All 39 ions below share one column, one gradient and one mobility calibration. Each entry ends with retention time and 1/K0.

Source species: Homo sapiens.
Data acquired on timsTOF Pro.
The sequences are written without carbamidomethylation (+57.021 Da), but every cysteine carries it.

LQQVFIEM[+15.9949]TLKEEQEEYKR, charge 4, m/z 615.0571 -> 1/K0 0.872, RT 57.4 min
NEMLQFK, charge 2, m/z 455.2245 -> 1/K0 0.805, RT 40.9 min
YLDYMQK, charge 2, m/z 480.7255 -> 1/K0 0.821, RT 36.3 min
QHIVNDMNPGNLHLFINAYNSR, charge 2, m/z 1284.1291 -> 1/K0 1.342, RT 67.5 min
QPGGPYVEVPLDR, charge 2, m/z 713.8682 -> 1/K0 0.980, RT 54.8 min
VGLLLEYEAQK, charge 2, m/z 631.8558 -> 1/K0 0.952, RT 59.9 min
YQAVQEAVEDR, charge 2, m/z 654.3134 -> 1/K0 0.928, RT 33.3 min
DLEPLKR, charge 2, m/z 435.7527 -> 1/K0 0.797, RT 26.0 min
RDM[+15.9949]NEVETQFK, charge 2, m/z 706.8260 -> 1/K0 0.959, RT 24.8 min
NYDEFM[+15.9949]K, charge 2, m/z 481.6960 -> 1/K0 0.826, RT 26.7 min
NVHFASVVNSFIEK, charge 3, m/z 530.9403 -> 1/K0 0.823, RT 65.0 min
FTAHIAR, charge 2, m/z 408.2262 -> 1/K0 0.796, RT 19.4 min
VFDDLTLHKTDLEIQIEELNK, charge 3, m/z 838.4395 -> 1/K0 1.007, RT 76.8 min
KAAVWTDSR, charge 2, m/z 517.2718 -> 1/K0 0.861, RT 17.5 min
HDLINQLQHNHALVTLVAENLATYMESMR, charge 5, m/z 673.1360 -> 1/K0 0.958, RT 103.1 min
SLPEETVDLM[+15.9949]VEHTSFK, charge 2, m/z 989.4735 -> 1/K0 1.226, RT 58.8 min
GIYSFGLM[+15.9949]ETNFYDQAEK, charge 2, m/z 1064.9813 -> 1/K0 1.193, RT 75.5 min
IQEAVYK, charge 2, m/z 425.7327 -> 1/K0 0.780, RT 23.0 min
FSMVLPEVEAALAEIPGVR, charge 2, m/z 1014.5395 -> 1/K0 1.161, RT 107.6 min
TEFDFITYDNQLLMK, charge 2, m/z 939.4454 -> 1/K0 1.135, RT 89.8 min
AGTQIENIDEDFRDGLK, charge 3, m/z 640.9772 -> 1/K0 0.878, RT 60.0 min
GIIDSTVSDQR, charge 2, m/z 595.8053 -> 1/K0 0.912, RT 38.1 min
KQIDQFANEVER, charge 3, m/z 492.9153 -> 1/K0 0.789, RT 36.3 min
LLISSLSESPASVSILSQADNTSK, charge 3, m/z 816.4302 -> 1/K0 1.080, RT 83.2 min
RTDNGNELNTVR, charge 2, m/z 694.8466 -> 1/K0 0.940, RT 19.1 min
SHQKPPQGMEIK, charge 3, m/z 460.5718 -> 1/K0 0.797, RT 17.3 min
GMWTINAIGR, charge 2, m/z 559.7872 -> 1/K0 0.890, RT 61.4 min
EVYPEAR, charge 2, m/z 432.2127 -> 1/K0 0.817, RT 21.5 min
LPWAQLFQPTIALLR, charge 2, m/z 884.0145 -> 1/K0 1.123, RT 106.5 min
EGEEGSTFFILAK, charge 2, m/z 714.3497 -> 1/K0 0.980, RT 70.8 min
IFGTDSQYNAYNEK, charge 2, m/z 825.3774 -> 1/K0 1.053, RT 44.0 min
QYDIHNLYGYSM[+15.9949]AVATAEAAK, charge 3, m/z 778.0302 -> 1/K0 1.036, RT 67.2 min
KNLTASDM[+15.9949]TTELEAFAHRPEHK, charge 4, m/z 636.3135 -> 1/K0 0.888, RT 38.8 min
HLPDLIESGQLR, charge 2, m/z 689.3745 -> 1/K0 0.982, RT 53.2 min
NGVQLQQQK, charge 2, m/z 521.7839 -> 1/K0 0.839, RT 55.6 min
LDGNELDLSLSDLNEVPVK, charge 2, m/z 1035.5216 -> 1/K0 1.213, RT 86.1 min
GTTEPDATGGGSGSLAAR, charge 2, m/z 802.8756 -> 1/K0 1.000, RT 28.6 min
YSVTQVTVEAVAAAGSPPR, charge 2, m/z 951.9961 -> 1/K0 1.145, RT 68.8 min
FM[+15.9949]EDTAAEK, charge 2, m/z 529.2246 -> 1/K0 0.863, RT 18.4 min